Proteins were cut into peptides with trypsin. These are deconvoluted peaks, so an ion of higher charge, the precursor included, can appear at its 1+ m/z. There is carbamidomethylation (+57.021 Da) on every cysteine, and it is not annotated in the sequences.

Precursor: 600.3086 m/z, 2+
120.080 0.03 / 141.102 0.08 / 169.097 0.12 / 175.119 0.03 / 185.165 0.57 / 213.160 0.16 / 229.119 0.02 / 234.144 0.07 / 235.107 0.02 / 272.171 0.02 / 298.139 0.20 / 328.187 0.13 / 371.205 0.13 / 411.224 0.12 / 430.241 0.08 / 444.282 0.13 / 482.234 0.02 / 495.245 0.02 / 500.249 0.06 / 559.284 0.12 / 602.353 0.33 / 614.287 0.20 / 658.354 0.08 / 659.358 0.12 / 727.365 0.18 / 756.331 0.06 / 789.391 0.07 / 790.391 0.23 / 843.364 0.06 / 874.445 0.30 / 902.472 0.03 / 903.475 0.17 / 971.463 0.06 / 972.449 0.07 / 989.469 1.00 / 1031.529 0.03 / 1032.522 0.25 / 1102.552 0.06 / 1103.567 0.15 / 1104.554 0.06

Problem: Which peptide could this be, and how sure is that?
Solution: PAELMVEASPR
Est. probability: 0.99

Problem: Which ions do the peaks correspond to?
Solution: 141.102 is a2, 169.097 is b2, 175.119 is y1, 272.171 is y2, 298.139 is b3, 411.224 is b4, 430.241 is y4, 559.284 is y5, 658.354 is y6, 789.391 is y7, 902.472 is y8, 1031.529 is y9, 1102.552 is y10

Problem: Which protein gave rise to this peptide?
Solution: Serine/threonine-protein phosphatase 2A 55 kDa regulatory subunit B (LOC118270223, A0A9R0DVN8, Spodoptera frugiperda), residues 204 to 214 (not unique: other genes encoding it, 1).

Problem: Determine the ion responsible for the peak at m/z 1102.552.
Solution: m/z: 1102.552 | Ion: y10 | Description: the last 10 residues (AELMVEASPR), charge 1+

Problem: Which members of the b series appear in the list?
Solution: b2, b3 and b4.